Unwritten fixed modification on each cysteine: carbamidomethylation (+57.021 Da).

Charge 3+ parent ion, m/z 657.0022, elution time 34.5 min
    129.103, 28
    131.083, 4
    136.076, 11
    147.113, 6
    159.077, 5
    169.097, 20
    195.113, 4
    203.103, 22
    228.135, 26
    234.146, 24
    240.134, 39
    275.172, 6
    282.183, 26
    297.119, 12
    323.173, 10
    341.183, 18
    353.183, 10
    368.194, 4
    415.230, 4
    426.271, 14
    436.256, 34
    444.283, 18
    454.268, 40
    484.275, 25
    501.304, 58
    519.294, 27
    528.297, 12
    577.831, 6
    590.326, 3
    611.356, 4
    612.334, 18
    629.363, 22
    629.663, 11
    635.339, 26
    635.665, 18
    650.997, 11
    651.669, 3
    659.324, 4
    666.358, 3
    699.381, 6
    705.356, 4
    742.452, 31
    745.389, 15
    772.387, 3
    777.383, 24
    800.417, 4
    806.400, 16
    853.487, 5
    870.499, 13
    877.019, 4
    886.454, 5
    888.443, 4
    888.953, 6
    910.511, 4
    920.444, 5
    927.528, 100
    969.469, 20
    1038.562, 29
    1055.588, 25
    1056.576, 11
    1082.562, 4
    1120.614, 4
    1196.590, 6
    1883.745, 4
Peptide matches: {"(ac)-QNTDRGTVQGQLQGPISK": 0.90}
Modifications: acetylation on the N-terminus; Molecular formula: C81H137N27O30; Explained intensity: 51%; Backbone bonds with an ion: 10 of 17; Protein match: Acylphosphatase-1 (ACYP1, P07311); Location: 41-58; Residues the ladder does not order: Q1-T7, P15-I16
Fragment matches:
    129.103, 28 "y1-H2O"
    131.083, 4 "int. GT-CO"
    136.076, 11 "none"
    147.113, 6 "y1"
    159.077, 5 "int. GT"
    169.097, 20 "none"
    195.113, 4 "none"
    203.103, 22 "none"
    228.135, 26 "int. VQ"
    234.146, 24 "y2"
    240.134, 39 "none"
    275.172, 6 "none"
    282.183, 26 "none"
    297.119, 12 "none"
    323.173, 10 "none"
    341.183, 18 "none"
    353.183, 10 "none"
    368.194, 4 "none"
    415.230, 4 "none"
    426.271, 14 "y4-H2O"
    436.256, 34 "none"
    444.283, 18 "y4"
    454.268, 40 "none"
    484.275, 25 "y5-NH3"
    501.304, 58 "y5"
    519.294, 27 "y10-H2O++"
    528.297, 12 "y10++"
    577.831, 6 "y11++"
    590.326, 3 "none"
    611.356, 4 "y6-H2O"
    612.334, 18 "y6-NH3"
    629.363, 22 "y6"
    629.663, 11 "none"
    635.339, 26 "none"
    635.665, 18 "none"
    650.997, 11 "none"
    651.669, 3 "none"
    659.324, 4 "none"
    666.358, 3 "none"
    699.381, 6 "none"
    705.356, 4 "none"
    742.452, 31 "y7"
    745.389, 15 "none"
    772.387, 3 "none"
    777.383, 24 "none"
    800.417, 4 "none"
    806.400, 16 "none"
    853.487, 5 "y8-NH3"
    870.499, 13 "y8"
    877.019, 4 "none"
    886.454, 5 "none"
    888.443, 4 "none"
    888.953, 6 "none"
    910.511, 4 "none"
    920.444, 5 "none"
    927.528, 100 "y9"
    969.469, 20 "none"
    1038.562, 29 "y10-NH3"
    1055.588, 25 "y10"
    1056.576, 11 "none"
    1082.562, 4 "none"
    1120.614, 4 "none"
    1196.590, 6 "none"
    1883.745, 4 "none"

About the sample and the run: Sample organism: Homo sapiens. MS/MS fragmentation: HCD.